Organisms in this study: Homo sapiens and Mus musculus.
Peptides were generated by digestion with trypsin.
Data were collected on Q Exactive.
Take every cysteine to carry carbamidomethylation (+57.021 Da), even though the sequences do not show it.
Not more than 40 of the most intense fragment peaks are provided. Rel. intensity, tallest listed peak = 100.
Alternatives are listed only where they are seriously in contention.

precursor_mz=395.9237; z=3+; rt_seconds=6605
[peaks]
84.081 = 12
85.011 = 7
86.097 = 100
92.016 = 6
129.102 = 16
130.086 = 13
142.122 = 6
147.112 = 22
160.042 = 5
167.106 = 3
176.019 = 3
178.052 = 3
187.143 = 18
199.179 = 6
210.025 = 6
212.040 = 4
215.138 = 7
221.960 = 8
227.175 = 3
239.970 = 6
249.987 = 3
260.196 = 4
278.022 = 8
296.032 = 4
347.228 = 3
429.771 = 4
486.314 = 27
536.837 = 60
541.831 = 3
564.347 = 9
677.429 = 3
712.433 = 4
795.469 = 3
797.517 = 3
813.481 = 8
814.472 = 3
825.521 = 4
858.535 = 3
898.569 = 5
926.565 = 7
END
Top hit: ITLLREISLK
Probability correct: 99%
Also possible: none close
Theoretical neutral mass: 1184.7493 Da; Precursor error: +0.0 ppm; Matched intensity: 74%; Bond coverage: 6 of 9; Order taken from the database: L4-I7
Labelled peaks: 147.112 y1, 260.196 y2, 347.228 y3, 858.535 y7, 429.771 y7²⁺, 486.314 y8²⁺, 536.837 y9²⁺, 215.138 b2, 926.565 b8, 129.102 y1-H2O, 130.086 y1-NH3, 187.143 a2, 898.569 a8, 199.179 int. LL-CO, 227.175 int. LL, 84.081 imm(K-NH3), 86.097 imm(L/I)